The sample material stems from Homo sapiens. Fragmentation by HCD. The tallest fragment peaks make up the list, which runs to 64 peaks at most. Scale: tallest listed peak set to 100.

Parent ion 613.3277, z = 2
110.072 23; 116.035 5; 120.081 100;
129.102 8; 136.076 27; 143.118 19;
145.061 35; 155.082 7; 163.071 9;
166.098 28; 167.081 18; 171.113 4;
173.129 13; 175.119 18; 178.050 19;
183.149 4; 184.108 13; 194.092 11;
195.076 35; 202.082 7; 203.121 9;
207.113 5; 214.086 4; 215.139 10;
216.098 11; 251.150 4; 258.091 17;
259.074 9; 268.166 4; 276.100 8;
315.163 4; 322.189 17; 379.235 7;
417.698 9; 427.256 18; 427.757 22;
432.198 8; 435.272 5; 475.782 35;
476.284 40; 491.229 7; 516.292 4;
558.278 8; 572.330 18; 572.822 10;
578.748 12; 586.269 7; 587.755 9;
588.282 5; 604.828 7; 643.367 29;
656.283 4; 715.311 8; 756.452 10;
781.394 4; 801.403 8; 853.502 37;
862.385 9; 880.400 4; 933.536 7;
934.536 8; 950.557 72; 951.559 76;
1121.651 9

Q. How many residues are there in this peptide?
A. A total of 10 residues.

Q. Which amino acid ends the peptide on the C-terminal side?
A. Arginine [R].

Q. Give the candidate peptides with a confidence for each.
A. QM[+15.9949]PPLAHIFR, 0.99

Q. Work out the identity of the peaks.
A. Imm-H = 110.072 | Imm-F = 120.081 | y(1) = 175.119 | int. HI = 251.150 | b(2)-H2O = 258.091 | b(2)-NH3 = 259.074 | b(2) = 276.100 | y(2) = 322.189 | int. PPLA = 379.235 | y(7)^2 = 427.256 | y(3) = 435.272 | y(8)^2 = 475.782 | y(8)^2 13C = 476.284 | int. PPLAH = 516.292 | y(4) = 572.330 | y(5) = 643.367 | y(6) = 756.452 | y(7) = 853.502 | y(8)-NH3 = 933.536 | y(8)-NH3 13C = 934.536 | y(8) = 950.557 | y(8) 13C = 951.559

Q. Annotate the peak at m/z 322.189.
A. m/z 322.189 is due to y(2), that is, the last 2 residues (FR), charge 1+.

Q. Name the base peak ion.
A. That's Imm-F at m/z 120.081, in other words the immonium ion of phenylalanine.

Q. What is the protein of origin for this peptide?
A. Guanine deaminase (GDA, Q9Y2T3), residues 5 to 14.